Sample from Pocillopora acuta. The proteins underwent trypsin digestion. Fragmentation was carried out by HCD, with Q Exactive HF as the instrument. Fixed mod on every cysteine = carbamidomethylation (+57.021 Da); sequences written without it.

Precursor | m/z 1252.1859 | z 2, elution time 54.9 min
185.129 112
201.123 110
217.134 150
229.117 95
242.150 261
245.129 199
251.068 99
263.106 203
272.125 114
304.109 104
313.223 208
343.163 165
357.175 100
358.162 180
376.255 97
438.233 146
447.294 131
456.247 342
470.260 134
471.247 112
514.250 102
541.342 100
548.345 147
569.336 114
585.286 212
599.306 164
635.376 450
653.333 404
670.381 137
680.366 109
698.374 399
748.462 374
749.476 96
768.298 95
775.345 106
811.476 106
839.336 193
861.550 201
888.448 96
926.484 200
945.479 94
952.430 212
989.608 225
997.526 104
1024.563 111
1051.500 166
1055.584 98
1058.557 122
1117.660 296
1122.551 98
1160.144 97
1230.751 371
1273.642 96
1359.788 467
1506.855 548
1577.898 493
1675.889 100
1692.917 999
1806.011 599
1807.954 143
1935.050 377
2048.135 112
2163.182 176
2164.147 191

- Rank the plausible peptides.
  LAGVDLEIDAFELQQILSTATKK
Certainty: very strong

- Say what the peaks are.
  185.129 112 b2
201.123 110 internal LS
217.134 150 ?
229.117 95 internal DL
242.150 261 b3
245.129 199 ?
251.068 99 ?
263.106 203 ?
272.125 114 internal GVD
304.109 104 ?
313.223 208 ?
343.163 165 internal AGVD
357.175 100 ?
358.162 180 internal DLE
376.255 97 y3
438.233 146 b5-H2O
447.294 131 y4
456.247 342 b5
470.260 134 ?
471.247 112 internal DLEI
514.250 102 ?
541.342 100 ?
548.345 147 y5
569.336 114 b6
585.286 212 ?
599.306 164 ?
635.376 450 y6
653.333 404 ?
670.381 137 a7
680.366 109 b7-H2O
698.374 399 b7
748.462 374 y7
749.476 96 ?
768.298 95 ?
775.345 106 ?
811.476 106 ?
839.336 193 ?
861.550 201 y8
888.448 96 ?
926.484 200 b9
945.479 94 ?
952.430 212 ?
989.608 225 y9
997.526 104 b10
1024.563 111 y18²⁺
1051.500 166 ?
1055.584 98 ?
1058.557 122 ?
1117.660 296 y10
1122.551 98 ?
1160.144 97 y21²⁺
1230.751 371 y11
1273.642 96 b12
1359.788 467 y12
1506.855 548 y13
1577.898 493 y14
1675.889 100 y15-NH3
1692.917 999 y15
1806.011 599 y16
1807.954 143 ?
1935.050 377 y17
2048.135 112 y18
2163.182 176 y19
2164.147 191 ?

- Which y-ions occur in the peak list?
  y3, y4, y5, y6, y7, y8, y9, y10, y11, y12, y13, y14, y15, y16, y17, y18, y19 and y21.

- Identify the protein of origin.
  Calpain catalytic domain-containing protein (pdam_00019720, A0A3M6TZA6, Pocillopora damicornis), residues 537 to 559.

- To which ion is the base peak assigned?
  m/z 1692.917, ion y15, the last 15 residues (DAFELQQILSTATKK), charge 1+.

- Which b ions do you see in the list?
  b2, b3, b5, b6, b7, b9, b10 and b12.